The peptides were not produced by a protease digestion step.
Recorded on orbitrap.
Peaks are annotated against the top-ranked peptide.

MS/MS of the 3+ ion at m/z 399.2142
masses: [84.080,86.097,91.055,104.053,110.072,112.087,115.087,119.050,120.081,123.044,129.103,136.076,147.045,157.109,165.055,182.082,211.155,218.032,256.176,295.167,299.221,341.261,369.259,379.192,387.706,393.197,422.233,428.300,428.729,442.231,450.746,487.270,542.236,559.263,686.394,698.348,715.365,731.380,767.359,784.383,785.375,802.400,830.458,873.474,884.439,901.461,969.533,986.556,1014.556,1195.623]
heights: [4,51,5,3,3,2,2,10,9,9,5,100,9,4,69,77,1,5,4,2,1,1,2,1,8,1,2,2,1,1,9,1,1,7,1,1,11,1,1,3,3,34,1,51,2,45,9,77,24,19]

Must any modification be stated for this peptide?
Negative.

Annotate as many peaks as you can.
[(182.082, "y1"), (295.167, "y2"), (256.176, "b2"), (559.263, "b5"), (715.365, "b6"), (802.400, "b7"), (901.461, "b8"), (1014.556, "b9"), (542.236, "b5-NH3"), (698.348, "b6-NH3"), (784.383, "b7-H2O"), (785.375, "b7-NH3"), (393.197, "b7-NH3(2+)"), (884.439, "b8-NH3"), (442.231, "b8-H2O(2+)"), (873.474, "a8"), (986.556, "a9"), (1195.623, "parent"), (86.097, "L/I immonium"), (104.053, "M immonium"), (112.087, "R-NH3 immonium"), (136.076, "Y immonium")]

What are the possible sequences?
RVMGDRSVLY
P(correct): 99%